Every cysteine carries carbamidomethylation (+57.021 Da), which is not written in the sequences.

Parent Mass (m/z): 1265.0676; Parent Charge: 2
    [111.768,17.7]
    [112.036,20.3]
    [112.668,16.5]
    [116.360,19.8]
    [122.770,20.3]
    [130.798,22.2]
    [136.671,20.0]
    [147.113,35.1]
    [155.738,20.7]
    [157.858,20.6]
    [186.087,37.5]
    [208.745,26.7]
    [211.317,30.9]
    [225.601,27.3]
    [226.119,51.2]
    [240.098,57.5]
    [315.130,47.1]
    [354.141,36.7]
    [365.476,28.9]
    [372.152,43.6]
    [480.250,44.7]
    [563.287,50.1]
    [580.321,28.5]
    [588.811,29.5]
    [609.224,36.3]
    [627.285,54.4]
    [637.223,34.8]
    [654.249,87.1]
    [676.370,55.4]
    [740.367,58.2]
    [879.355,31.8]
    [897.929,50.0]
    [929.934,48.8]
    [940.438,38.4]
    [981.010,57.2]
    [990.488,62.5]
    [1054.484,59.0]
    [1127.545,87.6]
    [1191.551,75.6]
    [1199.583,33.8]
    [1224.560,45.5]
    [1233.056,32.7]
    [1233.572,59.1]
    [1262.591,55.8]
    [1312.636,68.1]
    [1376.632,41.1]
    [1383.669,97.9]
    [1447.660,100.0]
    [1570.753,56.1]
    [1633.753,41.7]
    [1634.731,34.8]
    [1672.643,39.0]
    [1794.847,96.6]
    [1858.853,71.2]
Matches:
- ANEQNNPQWANAHNAELM(+15.99)GM(+31.99)LK: fairly high
Modified residues: oxidation on M18 and dioxidation on M20
Molecular formula: C104H161N33O37S2
Theoretical neutral mass: 2528.1173 Da
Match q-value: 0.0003
Measured neutral mass: 2528.121 Da
What each peak is: y1 = 147.113, b2 = 186.087, b3 = 315.130, int. NEQ-H2O = 354.141, int. NEQ = 372.152, y4 = 480.250, y5-CH4SO = 563.287, y5 = 627.285, b6-NH3 = 654.249, y6-CH4SO = 676.370, y6 = 740.367, b8-NH3 = 879.355, y16-CH4SO++ = 897.929, y16++ = 929.934, y8 = 940.438, y9-CH4SO = 990.488, y9 = 1054.484, y10-CH4SO = 1127.545, y10 = 1191.551, y11 = 1262.591, y12-CH4SO = 1312.636, y12 = 1376.632, y13-CH4SO = 1383.669, y13 = 1447.660, y14 = 1633.753, y16 = 1858.853

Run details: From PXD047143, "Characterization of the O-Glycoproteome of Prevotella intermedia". The sample under study is from Prevotella intermedia ATCC 25611 = DSM 20706. Sample conditions: strain: ATCC 25611. Proteins were cut into peptides with trypsin. Which instrument? Orbitrap Fusion Lumos.